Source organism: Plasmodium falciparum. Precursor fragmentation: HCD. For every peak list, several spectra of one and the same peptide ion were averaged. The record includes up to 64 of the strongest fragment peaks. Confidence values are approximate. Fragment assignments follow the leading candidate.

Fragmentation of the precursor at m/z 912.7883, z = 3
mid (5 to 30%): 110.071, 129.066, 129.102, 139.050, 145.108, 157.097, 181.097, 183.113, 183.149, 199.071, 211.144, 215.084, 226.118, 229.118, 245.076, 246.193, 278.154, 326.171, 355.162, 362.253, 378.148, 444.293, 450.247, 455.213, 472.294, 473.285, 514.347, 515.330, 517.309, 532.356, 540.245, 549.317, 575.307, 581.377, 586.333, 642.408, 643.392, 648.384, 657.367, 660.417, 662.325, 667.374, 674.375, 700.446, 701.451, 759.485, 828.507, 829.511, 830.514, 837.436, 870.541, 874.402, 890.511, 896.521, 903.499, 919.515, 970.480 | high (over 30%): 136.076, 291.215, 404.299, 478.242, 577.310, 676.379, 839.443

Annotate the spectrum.
y(1): 291.22
y(2): 404.30
y(3): 532.36
y(4): 660.42
y(5): 759.49
y(6): 919.52
b(3): 478.24
b(4): 577.31
b(5): 676.38
b(6): 839.44
b(7): 970.48
y(3)-H2O: 514.35
y(3)-NH3: 515.33
y(4)-H2O: 642.41
y(4)-NH3: 643.39
a(3): 450.25
a(4): 549.32
a(5): 648.38
int(PI-CO): 183.15
int(PI): 211.14
int(EV): 229.12
int(DE): 245.08
int(PID): 326.17
int(EPID): 455.21
Imm-Y: 136.08
intact tag: 145.11

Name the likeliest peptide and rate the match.
(itraq4)-GFEVVYMTEPIDEYC(cam)VQQLK(itraq4)
Match probability: 0.99
Close rivals: n/a